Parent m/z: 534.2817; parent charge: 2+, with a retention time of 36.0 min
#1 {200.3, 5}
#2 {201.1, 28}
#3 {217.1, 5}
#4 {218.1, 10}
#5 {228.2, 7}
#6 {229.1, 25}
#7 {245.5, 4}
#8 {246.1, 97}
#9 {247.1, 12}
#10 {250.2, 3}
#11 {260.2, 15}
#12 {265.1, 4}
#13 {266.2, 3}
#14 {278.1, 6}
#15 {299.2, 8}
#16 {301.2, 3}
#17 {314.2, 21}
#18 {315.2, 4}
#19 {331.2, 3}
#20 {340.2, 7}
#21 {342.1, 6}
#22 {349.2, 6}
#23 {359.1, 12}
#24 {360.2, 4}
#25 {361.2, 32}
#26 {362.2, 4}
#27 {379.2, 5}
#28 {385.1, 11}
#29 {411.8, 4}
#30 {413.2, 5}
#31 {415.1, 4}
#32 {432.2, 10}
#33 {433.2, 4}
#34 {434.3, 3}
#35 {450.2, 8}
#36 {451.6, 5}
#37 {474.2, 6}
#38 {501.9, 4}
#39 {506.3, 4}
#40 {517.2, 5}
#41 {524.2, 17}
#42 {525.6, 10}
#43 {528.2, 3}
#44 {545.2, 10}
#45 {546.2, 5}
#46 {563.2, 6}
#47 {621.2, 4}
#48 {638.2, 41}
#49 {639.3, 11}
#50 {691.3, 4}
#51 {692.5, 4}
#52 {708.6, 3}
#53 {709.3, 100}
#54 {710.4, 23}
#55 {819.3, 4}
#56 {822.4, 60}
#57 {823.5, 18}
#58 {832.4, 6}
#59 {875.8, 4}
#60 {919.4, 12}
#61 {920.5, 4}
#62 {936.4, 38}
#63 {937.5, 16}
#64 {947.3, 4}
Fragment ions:
y2+ 260.2
y3+ 361.2
y4+ 524.2
y5+ 638.2
y6+ 709.3
y7+ 822.4
y8+ 936.4
b2+ 246.1
b3+ 359.1
y4-H2O+ 506.3
y5-NH3+ 621.2
y6-H2O+ 691.3
y8-NH3+ 919.4
b2-H2O+ 228.2
b2-NH3+ 229.1
b3-NH3+ 342.1
b4-NH3+ 413.2
a2+ 218.1
a3+ 331.2
b3+ iso1 360.2
y3+ iso1 362.2
y5+ iso1 639.3
y6+ iso1 710.4
y7+ iso1 823.5
y8-NH3+ iso1 920.5
y8+ iso1 937.5
Peptide matches:
  MNIANYTLK - 99%
Modified residues: none; Formula: C47H78N12O14S; Theoretical neutral mass: 1066.5481 Da; Error: +0.7 ppm; Matched intensity: 70%; Bonds covered: 7 of 8; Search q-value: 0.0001; Protein match: Probable peptide export ATP-binding protein YydI (yydI, Q45593); Residues: 1-9; Measured neutral mass: 1066.549 Da

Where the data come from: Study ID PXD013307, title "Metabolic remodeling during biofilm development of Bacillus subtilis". Sample from Bacillus subtilis subsp. subtilis NCIB 3610 = ATCC 6051 = DSM 10. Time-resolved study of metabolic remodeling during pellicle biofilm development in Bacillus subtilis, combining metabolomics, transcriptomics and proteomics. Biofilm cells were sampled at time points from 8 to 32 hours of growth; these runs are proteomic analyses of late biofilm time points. Sample details: strain: NCIB 3610; material: pellicle biofilm cells; time: 28 h. Protease used: trypsin. The fragments were produced by HCD. The fragment scans are low resolution (about ±0.5 m/z).